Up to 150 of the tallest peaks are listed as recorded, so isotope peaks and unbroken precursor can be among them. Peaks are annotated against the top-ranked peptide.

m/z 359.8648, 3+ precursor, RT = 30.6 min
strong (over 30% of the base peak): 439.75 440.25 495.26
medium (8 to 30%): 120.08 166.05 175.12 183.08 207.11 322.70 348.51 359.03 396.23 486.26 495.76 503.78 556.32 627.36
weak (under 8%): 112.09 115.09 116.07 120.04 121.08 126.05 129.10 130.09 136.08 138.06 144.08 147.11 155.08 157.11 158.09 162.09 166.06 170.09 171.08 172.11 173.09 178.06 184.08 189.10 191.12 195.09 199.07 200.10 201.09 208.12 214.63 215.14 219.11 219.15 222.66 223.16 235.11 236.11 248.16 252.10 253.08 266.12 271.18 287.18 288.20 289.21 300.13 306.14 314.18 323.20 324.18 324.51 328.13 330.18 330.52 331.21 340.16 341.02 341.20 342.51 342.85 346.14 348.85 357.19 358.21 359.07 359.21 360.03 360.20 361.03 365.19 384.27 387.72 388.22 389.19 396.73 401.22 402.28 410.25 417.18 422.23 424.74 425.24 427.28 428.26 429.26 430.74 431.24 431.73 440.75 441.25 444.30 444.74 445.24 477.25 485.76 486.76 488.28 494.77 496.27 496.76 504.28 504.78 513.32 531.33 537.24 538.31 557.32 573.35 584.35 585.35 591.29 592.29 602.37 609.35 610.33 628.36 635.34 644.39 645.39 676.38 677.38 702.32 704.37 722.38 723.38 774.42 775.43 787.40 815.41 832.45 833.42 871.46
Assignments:
175.12: y1
288.20: y2
444.30: y3
222.66: y3²⁺
573.35: y4
287.18: y4²⁺
644.39: y5
322.70: y5²⁺
396.23: y6²⁺
439.75: y7²⁺
503.78: y8²⁺
200.10: b2
157.11: y1-H2O
158.09: y1-NH3
271.18: y2-NH3
427.28: y3-NH3
556.32: y4-NH3
627.36: y5-NH3
314.18: y5-NH3²⁺
774.42: y6-NH3
387.72: y6-NH3²⁺
430.74: y7-H2O²⁺
494.77: y8-H2O²⁺
495.26: y8-NH3²⁺
183.08: b2-NH3
417.18: b4-NH3
172.11: a2
173.09: internal AE-CO
191.12: internal FA-CO
201.09: internal AE
207.11: internal SF-CO
219.11: internal FA
235.11: internal SF
306.14: internal SFA
357.19: internal AER
112.09: imm R-NH3
120.08: imm F
121.08: imm F iso1
184.08: b2-NH3 iso1
208.12: internal SF-CO iso1
223.16: y3²⁺ iso1
236.11: internal SF iso1
289.21: y2 iso1
323.20: y5²⁺ iso1
388.22: y6-NH3²⁺ iso1
396.73: y6²⁺ iso1
431.24: y7-H2O²⁺ iso1
440.25: y7²⁺ iso1
440.75: y7²⁺ iso2
441.25: y7²⁺ iso3
495.76: y8-NH3²⁺ iso1
496.27: y8-NH3²⁺ iso2
496.76: y8-NH3²⁺ iso3
504.28: y8²⁺ iso1
504.78: y8²⁺ iso2
557.32: y4-NH3 iso1
628.36: y5-NH3 iso1
645.39: y5 iso1
775.43: y6-NH3 iso1
Peptide: AQSFAERLR
Match probability: 99%
Cleavages seen: 8 of 8 | Measured neutral mass: 1076.573 Da | Order not fixed by the main ion series: none

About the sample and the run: In terms of species, the sample is from Homo sapiens. enzyme=trypsin. Fragmentation was carried out by HCD.